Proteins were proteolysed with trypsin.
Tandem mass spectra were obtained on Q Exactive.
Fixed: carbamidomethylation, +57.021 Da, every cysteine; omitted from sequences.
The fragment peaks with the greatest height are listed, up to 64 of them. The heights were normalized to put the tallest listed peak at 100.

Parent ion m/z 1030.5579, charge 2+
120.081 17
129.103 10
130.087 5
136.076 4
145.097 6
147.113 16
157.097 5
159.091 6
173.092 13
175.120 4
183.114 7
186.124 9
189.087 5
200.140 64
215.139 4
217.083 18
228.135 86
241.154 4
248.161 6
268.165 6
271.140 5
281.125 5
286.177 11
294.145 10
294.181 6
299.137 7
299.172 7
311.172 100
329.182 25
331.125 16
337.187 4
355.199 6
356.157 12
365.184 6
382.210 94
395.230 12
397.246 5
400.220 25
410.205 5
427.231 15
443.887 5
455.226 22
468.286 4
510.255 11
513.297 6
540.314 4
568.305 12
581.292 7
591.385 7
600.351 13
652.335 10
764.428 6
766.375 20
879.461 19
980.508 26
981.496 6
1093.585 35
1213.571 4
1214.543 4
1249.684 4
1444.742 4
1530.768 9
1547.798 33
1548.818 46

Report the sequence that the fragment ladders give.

Charge 2+ and m/z 1030.5579 put the neutral mass of the precursor at 2059.101 Da.

Stepping through the y ions from the C-terminus, beginning from water plus a proton (19.018):
y1 147.113: +128.095 = K
y2 248.161: +101.048 = T
y3 395.230: +147.069 = F
y4 510.255: +115.025 = D
y5 581.292: +71.037 = A
y6 652.335: +71.043 = A
y7 766.375: +114.040 = N
y8 879.461: +113.086 = L/I
y9 980.508: +101.047 = T
y10 1093.585: +113.077 = L/I
y ion 1249.684: +156.099 = a gap that may be R, or G + V (this step gives no order)
y ion 1547.798: +298.114 = a stretch of undetermined residues
Spacing between the final y ion and MH+: 512.31 = a stretch of undetermined residues

b ions in order from the N-terminus, measured from a proton (1.007):
b2 228.135: +227.128 = a gap that may be A + R, or L/I + N, or Q + V (this step gives no order)
b3 329.182: +101.047 = T
b4 400.220: +71.038 = A
b5 513.297: +113.077 = L/I

Combined: {227.128}TAL{298.114}{156.099}LTLNAADFTK. These steps give only the mass of each gap. L stands for leucine or isoleucine, which have the same mass.

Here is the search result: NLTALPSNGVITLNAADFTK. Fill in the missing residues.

NL weighs 227.127, for the gap of 227.128.
PSN weighs 298.128, for the gap of 298.114.
GV weighs 156.090, for the gap of 156.099.
Calculated mass 2059.095 Da; observed 2059.101 Da.

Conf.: 99%
Fragment matches: 311.172 is b3-H2O; 382.210 is b4-H2O; 228.135 is b2; 200.140 is a2; 1093.585 is y10; 1547.798 is y15; 980.508 is y9; 400.220 is b4; 329.182 is b3; 455.226 is PSNGV internal; 766.375 is y7; 879.461 is y8; 120.081 is immonium F; 147.113 is y1; 173.092 is TA internal; 356.157 is PSNG internal; 395.230 is y3; 510.255 is y4; 286.177 is LTA internal; 129.103 is y1-H2O; 652.335 is y6; 1530.768 is y15-NH3; 299.137 is PSN internal; 299.172 is LNA internal; 581.292 is y5; 268.165 is LTA-H2O internal; 248.161 is y2; 145.097 is TA-CO internal; 513.297 is b5; 130.087 is y1-NH3; 271.140 is NGV internal; 157.097 is GV internal; 281.125 is PSN-H2O internal; 1249.684 is y12; 215.139 is LT internal